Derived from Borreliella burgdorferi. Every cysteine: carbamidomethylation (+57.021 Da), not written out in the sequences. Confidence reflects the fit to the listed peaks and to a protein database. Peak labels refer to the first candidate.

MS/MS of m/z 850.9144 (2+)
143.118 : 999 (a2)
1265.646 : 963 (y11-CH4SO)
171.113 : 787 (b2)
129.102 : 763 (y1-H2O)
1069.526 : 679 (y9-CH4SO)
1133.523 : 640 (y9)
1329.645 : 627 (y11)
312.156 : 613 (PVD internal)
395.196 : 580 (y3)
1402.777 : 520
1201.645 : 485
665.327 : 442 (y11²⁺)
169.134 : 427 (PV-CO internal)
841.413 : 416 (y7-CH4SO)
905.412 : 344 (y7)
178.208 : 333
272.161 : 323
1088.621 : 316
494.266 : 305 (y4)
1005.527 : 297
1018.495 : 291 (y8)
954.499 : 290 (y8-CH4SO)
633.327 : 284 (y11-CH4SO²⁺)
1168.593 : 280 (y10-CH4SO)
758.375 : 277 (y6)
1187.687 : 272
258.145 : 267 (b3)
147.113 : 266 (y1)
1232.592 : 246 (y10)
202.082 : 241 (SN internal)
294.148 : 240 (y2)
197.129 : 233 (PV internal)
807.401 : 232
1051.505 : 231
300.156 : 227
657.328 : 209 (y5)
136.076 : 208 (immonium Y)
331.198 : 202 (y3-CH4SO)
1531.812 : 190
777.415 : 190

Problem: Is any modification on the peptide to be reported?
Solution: Yes, modified as follows: oxidation on M9 and oxidation on M14.

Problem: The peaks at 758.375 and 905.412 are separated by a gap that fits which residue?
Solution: The spacing comes out at 147.037. That corresponds to methionine (M) with oxidation, residue mass 147.035.

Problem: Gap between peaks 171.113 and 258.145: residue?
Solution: The gap amounts to 87.032; the matching residue is serine (S) at residue mass 87.032.

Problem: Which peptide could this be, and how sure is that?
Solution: VASNPVDIM(ox)TYVTM(ox)K
Estimated confidence: 0.99
Other possibilities: none

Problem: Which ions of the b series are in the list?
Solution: b2 and b3.

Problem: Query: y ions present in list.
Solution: y1, y2, y3, y4, y5, y6, y7, y8, y9, y10 and y11.

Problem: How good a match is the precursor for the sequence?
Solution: Theoretical m/z = 850.9153, thus error = -1.1 ppm.

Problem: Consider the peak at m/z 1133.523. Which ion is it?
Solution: The peak at m/z 1133.523 belongs to y9, i.e. the last 9 residues (DIMTYVTMK), charge 1+.